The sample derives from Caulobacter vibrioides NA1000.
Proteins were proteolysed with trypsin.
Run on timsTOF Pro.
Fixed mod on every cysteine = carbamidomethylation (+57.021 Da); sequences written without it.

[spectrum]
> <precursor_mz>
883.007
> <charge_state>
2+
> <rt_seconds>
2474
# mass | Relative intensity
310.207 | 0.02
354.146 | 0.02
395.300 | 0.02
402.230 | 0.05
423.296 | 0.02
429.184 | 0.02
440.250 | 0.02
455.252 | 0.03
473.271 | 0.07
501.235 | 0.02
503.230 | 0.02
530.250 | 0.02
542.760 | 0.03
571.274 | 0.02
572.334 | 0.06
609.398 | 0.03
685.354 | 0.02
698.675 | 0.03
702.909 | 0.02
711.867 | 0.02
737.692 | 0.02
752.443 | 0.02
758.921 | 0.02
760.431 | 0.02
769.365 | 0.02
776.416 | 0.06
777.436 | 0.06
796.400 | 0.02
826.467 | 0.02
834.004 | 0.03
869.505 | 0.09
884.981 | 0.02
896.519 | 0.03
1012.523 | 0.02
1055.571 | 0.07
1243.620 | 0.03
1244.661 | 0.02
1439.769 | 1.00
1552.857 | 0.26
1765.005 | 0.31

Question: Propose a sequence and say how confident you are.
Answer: IVLPVSTDAPTVVAPSAK (firm)

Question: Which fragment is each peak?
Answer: 395.300 -> a4+; 402.230 -> y4+; 423.296 -> b4+; 473.271 -> y5+; 571.274 -> int(PVSTDA); 572.334 -> y6+; 609.398 -> b6+; 826.467 -> y17++; 869.505 -> y9+; 1055.571 -> y11+; 1439.769 -> y15+; 1552.857 -> y16+; 1765.005 -> prec+